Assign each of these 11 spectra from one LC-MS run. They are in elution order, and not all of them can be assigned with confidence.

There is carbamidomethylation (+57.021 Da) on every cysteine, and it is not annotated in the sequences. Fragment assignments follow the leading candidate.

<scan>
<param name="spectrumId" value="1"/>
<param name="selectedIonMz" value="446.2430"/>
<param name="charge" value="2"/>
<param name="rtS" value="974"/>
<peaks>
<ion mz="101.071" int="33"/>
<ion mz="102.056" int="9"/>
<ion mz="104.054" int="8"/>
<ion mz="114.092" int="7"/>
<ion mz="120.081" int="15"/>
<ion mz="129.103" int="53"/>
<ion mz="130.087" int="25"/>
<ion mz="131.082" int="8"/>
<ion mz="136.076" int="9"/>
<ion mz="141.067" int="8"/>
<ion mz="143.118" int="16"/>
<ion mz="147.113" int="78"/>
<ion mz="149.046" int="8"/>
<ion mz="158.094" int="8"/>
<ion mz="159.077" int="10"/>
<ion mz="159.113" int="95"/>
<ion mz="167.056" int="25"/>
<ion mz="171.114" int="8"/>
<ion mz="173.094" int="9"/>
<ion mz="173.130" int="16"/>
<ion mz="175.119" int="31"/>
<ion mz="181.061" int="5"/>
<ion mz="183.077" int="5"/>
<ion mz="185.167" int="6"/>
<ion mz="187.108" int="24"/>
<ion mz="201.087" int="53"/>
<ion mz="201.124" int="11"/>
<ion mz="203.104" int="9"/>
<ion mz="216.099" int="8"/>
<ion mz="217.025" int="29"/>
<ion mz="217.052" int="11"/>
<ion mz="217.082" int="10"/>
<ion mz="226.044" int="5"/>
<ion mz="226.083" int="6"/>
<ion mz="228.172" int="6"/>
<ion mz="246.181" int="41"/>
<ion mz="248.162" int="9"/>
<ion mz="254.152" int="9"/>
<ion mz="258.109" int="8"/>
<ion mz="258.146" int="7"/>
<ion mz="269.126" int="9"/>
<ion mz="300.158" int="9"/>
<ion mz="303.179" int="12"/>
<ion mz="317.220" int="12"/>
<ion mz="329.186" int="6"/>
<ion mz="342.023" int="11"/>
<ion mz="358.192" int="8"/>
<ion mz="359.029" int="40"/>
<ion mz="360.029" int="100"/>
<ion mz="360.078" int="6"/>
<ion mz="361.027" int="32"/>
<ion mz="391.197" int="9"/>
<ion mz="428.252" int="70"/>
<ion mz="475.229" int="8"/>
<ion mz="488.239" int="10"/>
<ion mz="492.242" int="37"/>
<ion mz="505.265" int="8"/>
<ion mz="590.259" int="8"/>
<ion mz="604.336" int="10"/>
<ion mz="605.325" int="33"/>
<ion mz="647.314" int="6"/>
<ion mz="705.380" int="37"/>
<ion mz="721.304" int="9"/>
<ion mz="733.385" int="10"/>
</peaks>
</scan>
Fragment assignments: 147.11 [y1 +K]; 248.16 [y2 +T]; 505.27 [y4 +QE]; 604.34 [y5 +V]; 705.38 [y6 +T]; 187.11 [b2 +SV]; 129.10 [y1-H2O]; 130.09 [y1-NH3]; 488.24 [y4-NH3]; 159.11 [a2]; 329.19 [internal TVQ]; 428.25 [internal VTVQ]; 101.07 [imm. Q]; 102.06 [imm. E]
Plausible peptides:
#1 SVTVQETK | 85%
Molecular formula: C37H66N10O15
Error: +0.6 ppm
Backbone bonds with an ion: 5 of 7
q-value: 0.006

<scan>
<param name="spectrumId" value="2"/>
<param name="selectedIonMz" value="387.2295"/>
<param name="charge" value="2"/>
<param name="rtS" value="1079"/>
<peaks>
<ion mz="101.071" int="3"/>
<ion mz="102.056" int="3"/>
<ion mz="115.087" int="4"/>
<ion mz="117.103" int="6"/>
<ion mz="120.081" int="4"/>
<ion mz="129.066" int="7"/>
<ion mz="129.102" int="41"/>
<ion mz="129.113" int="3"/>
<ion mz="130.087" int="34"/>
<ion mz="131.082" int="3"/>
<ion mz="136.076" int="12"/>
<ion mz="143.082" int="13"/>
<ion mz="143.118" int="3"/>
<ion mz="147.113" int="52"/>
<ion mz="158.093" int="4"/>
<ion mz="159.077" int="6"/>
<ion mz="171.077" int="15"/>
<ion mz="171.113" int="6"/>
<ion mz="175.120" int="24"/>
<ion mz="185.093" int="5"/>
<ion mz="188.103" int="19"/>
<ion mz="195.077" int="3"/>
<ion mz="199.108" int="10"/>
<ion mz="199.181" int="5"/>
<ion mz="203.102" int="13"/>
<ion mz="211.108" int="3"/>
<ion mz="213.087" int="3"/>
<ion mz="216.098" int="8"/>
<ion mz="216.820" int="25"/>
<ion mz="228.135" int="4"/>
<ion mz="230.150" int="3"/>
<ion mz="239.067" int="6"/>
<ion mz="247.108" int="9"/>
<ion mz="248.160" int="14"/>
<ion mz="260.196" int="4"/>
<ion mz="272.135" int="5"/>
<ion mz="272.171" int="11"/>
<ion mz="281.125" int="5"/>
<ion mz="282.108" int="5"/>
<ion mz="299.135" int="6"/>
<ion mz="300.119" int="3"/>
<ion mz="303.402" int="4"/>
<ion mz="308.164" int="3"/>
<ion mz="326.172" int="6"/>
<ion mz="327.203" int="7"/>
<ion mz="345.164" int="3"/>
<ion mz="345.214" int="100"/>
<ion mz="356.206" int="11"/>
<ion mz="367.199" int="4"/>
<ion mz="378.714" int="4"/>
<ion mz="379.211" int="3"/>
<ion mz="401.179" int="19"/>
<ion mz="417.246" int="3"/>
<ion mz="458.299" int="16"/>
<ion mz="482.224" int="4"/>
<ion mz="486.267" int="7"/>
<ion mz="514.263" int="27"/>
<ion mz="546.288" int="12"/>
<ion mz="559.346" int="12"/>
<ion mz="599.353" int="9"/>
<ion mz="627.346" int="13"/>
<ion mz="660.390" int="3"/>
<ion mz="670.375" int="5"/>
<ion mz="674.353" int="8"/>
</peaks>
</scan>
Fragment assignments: no assignments
Plausible peptides: unknown

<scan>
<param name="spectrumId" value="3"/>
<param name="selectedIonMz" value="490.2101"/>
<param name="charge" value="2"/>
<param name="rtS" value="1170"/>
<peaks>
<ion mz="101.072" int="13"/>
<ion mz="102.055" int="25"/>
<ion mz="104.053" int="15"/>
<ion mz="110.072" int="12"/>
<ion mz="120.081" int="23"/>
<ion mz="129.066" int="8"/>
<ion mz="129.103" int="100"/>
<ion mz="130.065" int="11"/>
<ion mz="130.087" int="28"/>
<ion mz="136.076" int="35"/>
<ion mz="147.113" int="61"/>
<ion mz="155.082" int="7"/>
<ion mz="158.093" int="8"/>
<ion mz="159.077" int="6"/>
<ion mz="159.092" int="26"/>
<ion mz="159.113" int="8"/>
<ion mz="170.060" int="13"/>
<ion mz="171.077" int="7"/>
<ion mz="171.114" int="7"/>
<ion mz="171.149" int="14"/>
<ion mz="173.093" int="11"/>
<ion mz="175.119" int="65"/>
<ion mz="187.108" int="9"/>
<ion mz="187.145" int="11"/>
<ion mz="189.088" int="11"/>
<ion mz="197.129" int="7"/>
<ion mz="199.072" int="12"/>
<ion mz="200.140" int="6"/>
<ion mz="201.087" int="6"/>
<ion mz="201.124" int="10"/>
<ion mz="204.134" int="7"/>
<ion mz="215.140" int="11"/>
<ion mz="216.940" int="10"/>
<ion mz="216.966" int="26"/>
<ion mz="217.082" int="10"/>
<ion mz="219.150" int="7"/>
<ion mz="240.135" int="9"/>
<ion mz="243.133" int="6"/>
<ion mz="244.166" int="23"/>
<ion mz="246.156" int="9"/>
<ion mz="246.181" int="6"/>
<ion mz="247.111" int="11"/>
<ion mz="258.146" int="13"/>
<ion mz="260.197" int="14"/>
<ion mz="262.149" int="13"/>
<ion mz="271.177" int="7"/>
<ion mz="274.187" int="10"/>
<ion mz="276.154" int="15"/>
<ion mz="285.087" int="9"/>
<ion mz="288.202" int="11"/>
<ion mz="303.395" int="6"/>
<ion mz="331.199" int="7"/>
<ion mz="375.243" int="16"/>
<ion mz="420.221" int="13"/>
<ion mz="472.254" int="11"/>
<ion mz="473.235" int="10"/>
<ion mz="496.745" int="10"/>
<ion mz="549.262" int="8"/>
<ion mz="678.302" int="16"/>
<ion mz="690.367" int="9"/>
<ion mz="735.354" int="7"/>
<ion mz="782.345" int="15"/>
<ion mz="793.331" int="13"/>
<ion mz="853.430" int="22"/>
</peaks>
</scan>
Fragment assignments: 175.12 [y1 +R]; 262.15 [y2 +S]; 420.22 [y4 +AS]; 549.26 [y5 +E]; 678.30 [y6 +E]; 793.33 [y7 +D]; 158.09 [y1-NH3]; 102.06 [imm. E]; 159.09 [imm. W]
Plausible peptides:
#1 WDEEASSR | 95%
Molecular formula: C40H58N12O17
Error: +1.4 ppm
Backbone bonds with an ion: 6 of 7
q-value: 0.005
Taxon: Mus musculus

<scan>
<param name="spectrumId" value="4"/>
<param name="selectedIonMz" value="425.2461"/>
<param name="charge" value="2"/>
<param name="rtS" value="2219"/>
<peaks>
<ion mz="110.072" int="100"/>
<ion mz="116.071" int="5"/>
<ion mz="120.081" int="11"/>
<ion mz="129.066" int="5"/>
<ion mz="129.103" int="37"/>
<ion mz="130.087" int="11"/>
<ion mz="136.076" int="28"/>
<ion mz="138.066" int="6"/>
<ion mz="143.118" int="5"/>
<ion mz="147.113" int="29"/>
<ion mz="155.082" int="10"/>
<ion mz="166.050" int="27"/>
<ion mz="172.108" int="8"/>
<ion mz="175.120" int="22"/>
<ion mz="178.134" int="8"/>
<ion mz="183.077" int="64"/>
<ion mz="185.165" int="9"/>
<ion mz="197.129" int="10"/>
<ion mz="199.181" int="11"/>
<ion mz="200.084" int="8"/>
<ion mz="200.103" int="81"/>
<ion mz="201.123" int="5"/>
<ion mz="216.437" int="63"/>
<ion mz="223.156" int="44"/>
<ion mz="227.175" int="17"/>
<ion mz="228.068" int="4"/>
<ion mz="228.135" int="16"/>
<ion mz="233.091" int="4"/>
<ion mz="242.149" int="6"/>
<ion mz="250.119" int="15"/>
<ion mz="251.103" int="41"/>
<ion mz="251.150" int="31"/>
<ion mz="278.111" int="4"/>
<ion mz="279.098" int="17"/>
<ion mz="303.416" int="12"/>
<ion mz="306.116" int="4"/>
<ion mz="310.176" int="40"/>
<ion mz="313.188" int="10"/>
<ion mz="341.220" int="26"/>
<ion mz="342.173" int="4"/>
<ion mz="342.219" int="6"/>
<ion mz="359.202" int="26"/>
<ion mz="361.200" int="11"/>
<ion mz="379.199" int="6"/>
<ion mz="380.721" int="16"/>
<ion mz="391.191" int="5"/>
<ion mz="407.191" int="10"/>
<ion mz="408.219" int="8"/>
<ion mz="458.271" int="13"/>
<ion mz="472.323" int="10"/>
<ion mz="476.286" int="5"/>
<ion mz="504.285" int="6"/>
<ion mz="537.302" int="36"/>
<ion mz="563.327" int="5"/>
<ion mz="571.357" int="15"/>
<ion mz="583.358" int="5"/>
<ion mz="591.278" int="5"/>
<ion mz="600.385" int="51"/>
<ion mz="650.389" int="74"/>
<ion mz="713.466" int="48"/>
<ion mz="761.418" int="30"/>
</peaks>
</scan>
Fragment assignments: 147.11 [y1 +K]; 310.18 [y2 +Y]; 537.30 [y4 +LN]; 650.39 [y5 +L]; 200.10 [b2 +AQ]; 313.19 [b3 +L]; 129.10 [y1-H2O]; 130.09 [y1-NH3]; 407.19 [y3-NH3]; 761.42 [y6-NH3]; 183.08 [b2-NH3]; 172.11 [a2]; 341.22 [internal LLN]; 504.29 [internal LLNY]; 136.08 [imm. Y]
Plausible peptides:
#1 AQLLNYK | 35%

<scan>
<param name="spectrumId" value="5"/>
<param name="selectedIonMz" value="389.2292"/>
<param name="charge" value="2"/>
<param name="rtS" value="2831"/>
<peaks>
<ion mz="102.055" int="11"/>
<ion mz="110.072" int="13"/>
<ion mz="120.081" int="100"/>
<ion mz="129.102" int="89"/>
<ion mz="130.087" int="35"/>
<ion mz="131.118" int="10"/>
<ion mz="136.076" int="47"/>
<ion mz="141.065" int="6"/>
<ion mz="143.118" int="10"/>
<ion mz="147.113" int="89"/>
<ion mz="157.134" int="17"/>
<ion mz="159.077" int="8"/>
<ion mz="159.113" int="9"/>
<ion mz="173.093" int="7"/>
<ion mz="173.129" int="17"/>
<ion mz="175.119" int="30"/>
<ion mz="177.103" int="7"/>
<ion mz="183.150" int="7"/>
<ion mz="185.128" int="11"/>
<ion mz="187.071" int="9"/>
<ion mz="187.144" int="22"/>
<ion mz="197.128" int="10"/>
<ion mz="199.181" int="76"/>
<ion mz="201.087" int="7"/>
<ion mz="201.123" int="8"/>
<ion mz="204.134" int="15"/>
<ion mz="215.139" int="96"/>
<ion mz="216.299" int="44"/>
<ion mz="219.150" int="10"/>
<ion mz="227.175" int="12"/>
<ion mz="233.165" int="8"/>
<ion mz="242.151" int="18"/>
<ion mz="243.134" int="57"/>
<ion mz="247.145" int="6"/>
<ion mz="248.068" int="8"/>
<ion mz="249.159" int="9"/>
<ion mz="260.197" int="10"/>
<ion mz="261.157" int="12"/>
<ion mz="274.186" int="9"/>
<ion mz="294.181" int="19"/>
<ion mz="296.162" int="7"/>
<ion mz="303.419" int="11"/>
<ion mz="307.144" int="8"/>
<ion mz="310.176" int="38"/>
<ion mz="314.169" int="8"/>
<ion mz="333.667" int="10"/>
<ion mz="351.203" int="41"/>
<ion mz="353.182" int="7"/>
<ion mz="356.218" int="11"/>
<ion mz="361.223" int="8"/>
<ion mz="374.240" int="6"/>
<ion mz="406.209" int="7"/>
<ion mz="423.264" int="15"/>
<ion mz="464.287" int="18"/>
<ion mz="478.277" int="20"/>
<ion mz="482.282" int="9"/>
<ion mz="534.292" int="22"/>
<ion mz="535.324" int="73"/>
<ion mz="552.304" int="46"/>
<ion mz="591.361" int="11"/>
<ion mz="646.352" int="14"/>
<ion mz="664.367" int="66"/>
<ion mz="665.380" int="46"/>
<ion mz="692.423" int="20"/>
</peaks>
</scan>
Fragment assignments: 147.11 [y1 +K]; 294.18 [y2 +F]; 351.20 [y3 +G]; 464.29 [y4 +L]; 535.32 [y5 +A]; 664.37 [y6 +E]; 243.13 [b2 +IE]; 314.17 [b3 +A]; 129.10 [y1-H2O]; 130.09 [y1-NH3]; 646.35 [y6-H2O]; 296.16 [b3-H2O]; 215.14 [a2]; 157.13 [internal AL-CO]; 173.09 [internal EA-CO]; 185.13 [internal AL]; 201.09 [internal EA]; 242.15 [internal ALG]; 102.06 [imm. E]; 120.08 [imm. F]
Plausible peptides:
#1 IEALGFK | 95%
Molecular formula: C37H60N8O10
Error: +0.8 ppm
Backbone bonds with an ion: 6 of 6
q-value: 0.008
Taxon: Mus musculus

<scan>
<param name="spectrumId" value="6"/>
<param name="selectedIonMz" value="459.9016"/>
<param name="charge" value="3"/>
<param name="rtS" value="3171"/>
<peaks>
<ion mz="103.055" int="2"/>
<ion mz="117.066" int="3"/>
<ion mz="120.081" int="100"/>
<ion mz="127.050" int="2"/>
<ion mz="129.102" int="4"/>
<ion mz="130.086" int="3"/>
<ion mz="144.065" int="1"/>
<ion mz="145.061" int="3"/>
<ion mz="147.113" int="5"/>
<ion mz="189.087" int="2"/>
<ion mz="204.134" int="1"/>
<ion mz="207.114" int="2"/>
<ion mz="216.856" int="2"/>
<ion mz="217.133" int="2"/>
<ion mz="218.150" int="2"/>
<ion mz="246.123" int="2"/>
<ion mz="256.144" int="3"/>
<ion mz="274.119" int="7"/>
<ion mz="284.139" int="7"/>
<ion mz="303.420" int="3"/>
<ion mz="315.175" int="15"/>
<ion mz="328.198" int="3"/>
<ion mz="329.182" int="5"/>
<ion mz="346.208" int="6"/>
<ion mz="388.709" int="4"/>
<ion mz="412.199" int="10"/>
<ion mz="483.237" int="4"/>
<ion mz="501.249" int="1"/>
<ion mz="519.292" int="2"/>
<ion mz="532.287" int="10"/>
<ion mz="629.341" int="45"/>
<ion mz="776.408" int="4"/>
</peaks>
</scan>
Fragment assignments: no assignments
Plausible peptides: unknown

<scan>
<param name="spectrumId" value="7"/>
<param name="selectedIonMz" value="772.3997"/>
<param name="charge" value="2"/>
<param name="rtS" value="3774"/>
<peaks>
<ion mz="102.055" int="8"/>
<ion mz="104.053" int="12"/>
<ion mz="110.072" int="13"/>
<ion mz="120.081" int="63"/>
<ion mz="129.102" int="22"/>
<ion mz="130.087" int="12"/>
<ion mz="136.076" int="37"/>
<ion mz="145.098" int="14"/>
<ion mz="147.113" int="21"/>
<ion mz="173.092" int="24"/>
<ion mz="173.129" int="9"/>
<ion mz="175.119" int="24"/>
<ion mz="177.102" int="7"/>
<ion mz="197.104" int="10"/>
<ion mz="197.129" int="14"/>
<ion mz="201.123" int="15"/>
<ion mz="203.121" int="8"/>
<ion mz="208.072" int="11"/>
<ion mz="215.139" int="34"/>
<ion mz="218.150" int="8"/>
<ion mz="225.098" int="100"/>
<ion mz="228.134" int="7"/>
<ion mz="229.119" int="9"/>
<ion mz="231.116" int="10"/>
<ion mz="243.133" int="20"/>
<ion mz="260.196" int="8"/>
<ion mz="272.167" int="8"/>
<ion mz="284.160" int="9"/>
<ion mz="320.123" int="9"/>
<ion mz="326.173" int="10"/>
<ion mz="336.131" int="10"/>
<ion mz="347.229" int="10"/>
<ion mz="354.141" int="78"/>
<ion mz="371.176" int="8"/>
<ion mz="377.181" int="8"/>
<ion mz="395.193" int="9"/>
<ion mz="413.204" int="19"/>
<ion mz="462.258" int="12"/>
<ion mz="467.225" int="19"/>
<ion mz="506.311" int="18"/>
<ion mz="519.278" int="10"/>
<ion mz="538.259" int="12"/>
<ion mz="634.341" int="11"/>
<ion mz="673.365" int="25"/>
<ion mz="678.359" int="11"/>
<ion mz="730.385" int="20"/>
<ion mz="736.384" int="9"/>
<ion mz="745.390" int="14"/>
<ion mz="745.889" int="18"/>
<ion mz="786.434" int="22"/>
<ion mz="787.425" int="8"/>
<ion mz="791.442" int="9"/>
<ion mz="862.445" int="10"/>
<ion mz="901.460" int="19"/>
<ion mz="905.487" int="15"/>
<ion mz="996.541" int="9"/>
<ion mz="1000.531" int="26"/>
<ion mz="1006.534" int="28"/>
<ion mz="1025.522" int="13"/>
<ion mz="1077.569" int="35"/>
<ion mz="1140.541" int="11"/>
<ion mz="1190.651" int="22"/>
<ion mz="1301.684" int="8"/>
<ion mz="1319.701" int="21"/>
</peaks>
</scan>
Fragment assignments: no assignments
Plausible peptides: no reliable match

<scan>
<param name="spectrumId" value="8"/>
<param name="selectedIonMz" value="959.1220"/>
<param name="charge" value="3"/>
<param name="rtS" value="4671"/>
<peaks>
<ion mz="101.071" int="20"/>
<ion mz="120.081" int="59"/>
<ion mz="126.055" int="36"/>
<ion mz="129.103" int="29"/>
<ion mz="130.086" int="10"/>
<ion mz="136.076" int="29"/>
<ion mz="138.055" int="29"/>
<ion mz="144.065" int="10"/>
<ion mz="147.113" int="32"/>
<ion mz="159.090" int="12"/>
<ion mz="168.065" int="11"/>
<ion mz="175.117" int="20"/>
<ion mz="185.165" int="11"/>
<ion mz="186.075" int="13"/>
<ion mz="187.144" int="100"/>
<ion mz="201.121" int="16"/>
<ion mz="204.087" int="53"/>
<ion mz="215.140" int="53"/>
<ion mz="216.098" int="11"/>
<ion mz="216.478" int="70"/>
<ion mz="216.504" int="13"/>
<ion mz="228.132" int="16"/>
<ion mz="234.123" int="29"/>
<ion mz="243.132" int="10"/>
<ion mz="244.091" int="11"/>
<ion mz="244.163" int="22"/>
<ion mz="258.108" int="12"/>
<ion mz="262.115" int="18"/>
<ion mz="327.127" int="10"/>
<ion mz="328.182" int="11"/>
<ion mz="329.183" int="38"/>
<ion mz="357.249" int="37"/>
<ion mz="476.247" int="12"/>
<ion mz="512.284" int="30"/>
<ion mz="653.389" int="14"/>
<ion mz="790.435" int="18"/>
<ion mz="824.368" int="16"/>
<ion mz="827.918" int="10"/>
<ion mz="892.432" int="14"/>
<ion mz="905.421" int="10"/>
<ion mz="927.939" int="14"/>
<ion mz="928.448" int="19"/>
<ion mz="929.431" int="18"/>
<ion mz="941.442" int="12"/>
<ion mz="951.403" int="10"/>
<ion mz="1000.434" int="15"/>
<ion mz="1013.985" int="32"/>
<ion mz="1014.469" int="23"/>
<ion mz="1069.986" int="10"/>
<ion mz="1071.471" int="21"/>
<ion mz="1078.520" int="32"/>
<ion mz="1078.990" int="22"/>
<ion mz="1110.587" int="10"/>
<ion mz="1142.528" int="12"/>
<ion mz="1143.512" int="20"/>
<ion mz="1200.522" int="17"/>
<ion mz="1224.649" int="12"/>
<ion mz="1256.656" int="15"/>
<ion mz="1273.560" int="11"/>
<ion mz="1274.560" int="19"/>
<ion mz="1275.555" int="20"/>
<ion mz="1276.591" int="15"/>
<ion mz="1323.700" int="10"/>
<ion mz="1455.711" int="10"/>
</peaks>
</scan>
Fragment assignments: no assignments
Plausible peptides: no reliable match

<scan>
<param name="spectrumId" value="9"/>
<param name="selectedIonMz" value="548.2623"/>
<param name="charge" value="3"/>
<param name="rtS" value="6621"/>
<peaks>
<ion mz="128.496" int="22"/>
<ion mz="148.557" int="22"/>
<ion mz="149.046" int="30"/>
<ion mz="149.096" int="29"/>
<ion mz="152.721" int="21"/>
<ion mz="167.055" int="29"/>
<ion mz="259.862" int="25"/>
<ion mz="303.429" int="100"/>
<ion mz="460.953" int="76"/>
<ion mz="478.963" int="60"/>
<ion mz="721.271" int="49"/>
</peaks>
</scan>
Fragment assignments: no assignments
Plausible peptides: unidentified

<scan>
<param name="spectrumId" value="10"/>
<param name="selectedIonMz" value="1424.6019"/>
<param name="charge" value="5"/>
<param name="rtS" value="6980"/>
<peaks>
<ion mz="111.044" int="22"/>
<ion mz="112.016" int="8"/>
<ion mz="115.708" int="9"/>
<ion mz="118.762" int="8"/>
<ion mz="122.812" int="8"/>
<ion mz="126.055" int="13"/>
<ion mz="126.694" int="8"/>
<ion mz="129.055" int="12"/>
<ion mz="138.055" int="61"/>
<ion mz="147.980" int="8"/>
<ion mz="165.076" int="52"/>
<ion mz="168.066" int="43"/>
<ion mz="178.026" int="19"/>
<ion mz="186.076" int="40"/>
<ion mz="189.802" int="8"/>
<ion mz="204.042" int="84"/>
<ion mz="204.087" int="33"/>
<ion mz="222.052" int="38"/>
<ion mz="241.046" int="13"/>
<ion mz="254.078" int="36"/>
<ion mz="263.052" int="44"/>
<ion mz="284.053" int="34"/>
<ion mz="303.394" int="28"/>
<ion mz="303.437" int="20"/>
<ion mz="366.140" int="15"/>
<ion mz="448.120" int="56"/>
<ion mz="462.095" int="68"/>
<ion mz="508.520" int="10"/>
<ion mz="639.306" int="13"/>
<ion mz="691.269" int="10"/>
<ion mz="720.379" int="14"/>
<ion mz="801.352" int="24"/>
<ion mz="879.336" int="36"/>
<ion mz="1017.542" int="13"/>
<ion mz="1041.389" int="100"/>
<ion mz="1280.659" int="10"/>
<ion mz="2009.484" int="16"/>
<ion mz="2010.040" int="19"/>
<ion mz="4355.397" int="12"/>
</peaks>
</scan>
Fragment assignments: no assignments
Plausible peptides: unassigned

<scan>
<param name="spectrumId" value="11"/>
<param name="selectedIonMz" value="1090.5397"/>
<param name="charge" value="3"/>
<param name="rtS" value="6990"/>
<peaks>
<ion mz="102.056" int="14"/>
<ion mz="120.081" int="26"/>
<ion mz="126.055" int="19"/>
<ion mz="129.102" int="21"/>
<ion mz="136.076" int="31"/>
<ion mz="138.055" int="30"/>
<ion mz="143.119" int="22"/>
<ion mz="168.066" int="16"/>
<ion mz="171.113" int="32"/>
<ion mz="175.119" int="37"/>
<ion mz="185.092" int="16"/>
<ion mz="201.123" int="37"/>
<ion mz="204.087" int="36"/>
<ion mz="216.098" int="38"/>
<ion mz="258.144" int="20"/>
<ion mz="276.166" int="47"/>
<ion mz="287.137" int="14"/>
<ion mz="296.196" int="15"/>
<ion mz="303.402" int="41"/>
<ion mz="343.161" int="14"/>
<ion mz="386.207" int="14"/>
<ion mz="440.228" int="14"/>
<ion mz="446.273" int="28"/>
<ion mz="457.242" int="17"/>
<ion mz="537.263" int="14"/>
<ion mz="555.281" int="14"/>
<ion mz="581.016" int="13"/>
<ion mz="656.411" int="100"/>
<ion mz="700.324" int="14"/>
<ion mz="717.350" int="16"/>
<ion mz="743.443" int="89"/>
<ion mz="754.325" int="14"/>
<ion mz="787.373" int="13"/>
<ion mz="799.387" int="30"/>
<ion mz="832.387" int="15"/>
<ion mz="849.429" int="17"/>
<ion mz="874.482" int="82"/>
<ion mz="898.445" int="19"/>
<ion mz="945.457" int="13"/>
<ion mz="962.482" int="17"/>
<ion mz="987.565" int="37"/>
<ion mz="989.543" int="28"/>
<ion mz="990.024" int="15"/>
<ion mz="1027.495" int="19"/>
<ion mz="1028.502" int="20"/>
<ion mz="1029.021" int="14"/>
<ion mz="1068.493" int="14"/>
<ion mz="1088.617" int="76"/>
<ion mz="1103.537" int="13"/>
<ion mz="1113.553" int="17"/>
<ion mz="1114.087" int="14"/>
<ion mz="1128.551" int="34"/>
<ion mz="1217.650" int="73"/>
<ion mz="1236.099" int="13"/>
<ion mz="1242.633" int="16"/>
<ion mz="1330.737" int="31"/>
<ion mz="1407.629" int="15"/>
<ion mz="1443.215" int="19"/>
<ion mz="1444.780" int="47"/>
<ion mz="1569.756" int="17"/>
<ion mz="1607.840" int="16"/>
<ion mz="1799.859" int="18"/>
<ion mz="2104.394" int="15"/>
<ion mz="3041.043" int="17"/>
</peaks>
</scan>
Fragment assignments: no assignments
Plausible peptides: unknown
Several fragments fit a peptide of similar m/z: LSISGNYNLETLMSPLGITR, charge 2, m/z 1090.08; its peaks: 175.12 [y1]; 201.12 [b2]; 276.17 [y2]; 446.27 [y4]; 656.41 [y6]; 743.44 [y7]; 874.48 [y8]; 987.57 [y9]; 1088.62 [y10]; 1217.65 [y11]; 1330.74 [y12]; 1444.78 [y13]; 1607.84 [y14]

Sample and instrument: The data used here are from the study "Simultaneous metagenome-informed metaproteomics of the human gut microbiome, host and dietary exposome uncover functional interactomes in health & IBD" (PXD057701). Organisms in this study: Homo sapiens and Mus musculus. Metagenome-informed metaproteomics of stool and mucosa was used to profile host, dietary and microbial proteins together in mice and humans under colonization, diet changes, antibiotic perturbation and inflammation. These runs are mouse stool samples taken at different days of an antibiotic (ampicillin) perturbation. Digestion protease: trypsin. Ions fragmented via HCD.